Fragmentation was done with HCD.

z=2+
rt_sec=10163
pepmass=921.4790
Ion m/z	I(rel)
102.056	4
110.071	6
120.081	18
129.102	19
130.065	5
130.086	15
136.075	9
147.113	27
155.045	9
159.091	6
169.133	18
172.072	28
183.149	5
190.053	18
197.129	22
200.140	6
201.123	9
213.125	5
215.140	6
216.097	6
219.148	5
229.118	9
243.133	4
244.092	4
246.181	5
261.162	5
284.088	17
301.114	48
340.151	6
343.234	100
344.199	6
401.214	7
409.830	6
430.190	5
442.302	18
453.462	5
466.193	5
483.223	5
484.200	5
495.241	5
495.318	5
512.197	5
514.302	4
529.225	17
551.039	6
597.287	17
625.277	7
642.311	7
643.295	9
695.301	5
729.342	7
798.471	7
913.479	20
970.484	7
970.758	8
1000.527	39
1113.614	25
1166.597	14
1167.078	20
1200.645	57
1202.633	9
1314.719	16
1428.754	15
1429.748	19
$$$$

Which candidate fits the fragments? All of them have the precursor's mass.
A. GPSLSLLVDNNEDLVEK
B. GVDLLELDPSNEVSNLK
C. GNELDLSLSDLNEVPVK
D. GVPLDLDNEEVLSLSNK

C, peptide GNELDLSLSDLNEVPVK. Matched b and y ions by option: 1 for A, 1 for B, 14 for C and 1 for D.

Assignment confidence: 0.99
Marked peaks: {"y1": 147.113, "y2": 246.181, "y3": 343.234, "y4": 442.302, "y7": 798.471, "y9": 1000.527, "y10": 1113.614, "y11": 1200.645, "y13": 1428.754, "b2": 172.072, "b3": 301.114, "b5": 529.225, "b6": 642.311, "b7": 729.342, "y1-H2O": 129.102, "y1-NH3": 130.086, "b2-NH3": 155.045, "b3-NH3": 284.088, "b5-NH3": 512.197, "b6-NH3": 625.277, "internal VP-CO": 169.133, "internal VP": 197.129, "internal LS": 201.123, "internal EL-CO": 215.140, "internal NE-CO": 216.097, "internal LD": 229.118, "internal EL": 243.133, "internal NE": 244.092, "internal SDLN": 430.190, "imm(E)": 102.056, "y13+i": 1429.748}